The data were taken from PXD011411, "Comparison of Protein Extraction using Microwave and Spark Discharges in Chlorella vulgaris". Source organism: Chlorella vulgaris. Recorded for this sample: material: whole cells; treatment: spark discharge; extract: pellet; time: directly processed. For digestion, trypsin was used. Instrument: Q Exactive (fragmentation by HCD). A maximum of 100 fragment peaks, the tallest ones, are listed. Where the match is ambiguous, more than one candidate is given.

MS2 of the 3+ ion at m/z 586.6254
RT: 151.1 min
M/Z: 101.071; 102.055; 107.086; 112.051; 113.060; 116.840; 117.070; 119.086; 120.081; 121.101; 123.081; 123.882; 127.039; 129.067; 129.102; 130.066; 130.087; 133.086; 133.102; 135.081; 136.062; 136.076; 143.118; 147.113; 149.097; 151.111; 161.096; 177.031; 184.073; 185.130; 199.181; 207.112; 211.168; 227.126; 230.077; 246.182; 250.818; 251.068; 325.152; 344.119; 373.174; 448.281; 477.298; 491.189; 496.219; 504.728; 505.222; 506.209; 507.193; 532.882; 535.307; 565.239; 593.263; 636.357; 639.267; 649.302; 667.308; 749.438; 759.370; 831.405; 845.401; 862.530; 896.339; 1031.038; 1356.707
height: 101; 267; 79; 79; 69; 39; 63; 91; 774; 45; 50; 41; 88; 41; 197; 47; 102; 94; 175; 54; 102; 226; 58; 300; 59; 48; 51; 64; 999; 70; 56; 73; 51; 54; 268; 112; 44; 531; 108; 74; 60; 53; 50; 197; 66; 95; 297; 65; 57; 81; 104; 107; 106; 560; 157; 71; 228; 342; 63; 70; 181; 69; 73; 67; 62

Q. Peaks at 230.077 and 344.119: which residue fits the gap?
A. Here the gap is 114.042, a match for asparagine (N) with its residue mass of 114.043.

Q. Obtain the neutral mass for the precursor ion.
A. With 1.00728 as the proton mass, (m/z − 1.00728) × 3 = 1756.854 Da.

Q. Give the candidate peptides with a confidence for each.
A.
1. NDNFFEELLTSTTVK: 99%

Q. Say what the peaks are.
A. 120.081 F immonium | 636.357 y(6) | 749.438 y(7) | 147.113 y(1) | 230.077 b(2) | 102.055 E immonium | 129.102 y(1)-H2O | 491.189 b(4) | 246.182 y(2) | 535.307 y(5) | 130.087 y(1)-NH3 | 344.119 b(3) | 896.339 b(7) | 862.530 y(8) | 448.281 y(4)